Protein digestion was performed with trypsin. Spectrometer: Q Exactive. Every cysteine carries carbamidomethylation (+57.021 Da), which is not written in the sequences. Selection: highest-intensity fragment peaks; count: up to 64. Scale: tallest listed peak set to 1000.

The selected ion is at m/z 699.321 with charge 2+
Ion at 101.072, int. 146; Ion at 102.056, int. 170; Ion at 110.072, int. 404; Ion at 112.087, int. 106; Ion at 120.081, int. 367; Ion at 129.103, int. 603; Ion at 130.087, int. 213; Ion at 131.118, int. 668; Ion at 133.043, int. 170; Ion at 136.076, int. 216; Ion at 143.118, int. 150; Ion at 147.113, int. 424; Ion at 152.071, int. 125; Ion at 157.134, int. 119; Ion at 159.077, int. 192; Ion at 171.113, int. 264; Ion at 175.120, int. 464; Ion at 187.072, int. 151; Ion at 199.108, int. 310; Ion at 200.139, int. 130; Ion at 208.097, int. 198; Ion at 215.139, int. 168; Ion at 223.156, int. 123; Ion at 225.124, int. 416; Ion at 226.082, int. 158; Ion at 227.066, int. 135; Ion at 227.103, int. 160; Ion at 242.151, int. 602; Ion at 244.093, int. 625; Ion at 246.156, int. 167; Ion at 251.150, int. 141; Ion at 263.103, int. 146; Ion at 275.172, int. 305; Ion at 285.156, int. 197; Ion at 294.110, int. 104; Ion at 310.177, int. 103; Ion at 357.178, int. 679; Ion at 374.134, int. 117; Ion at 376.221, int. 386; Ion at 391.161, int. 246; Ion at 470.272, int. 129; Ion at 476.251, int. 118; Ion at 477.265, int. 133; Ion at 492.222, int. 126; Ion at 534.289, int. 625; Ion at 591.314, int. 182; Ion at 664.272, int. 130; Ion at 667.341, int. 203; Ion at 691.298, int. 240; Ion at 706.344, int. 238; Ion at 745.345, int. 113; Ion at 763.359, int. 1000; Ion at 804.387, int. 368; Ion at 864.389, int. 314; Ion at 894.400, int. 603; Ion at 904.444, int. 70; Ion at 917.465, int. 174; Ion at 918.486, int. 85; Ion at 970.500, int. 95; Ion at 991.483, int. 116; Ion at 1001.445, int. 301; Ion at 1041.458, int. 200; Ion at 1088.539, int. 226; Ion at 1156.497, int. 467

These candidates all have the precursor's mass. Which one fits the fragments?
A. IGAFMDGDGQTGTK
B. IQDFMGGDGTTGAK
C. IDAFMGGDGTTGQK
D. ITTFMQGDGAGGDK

Choice B (IQDFMGGDGTTGAK). Counting the matched b and y ions gives 8 for A, 11 for B, 6 for C and 3 for D.

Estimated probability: 0.99
Identified fragments: {"y(1)": 147.113, "y(3)": 275.172, "y(4)": 376.221, "y(5)": 477.265, "y(6)": 534.289, "y(8)": 706.344, "y(9)": 763.359, "y(10)": 894.400, "y(12)": 1156.497, "b(2)": 242.151, "b(3)": 357.178, "y(1)-H2O": 129.103, "y(1)-NH3": 130.087, "y(2)-H2O": 200.139, "y(9)-H2O": 745.345, "b(2)-NH3": 225.124, "int(GT)": 159.077, "int(QD)": 244.093, "int(DF)": 263.103, "int(QDF)": 391.161, "imm Q": 101.072, "imm F": 120.081}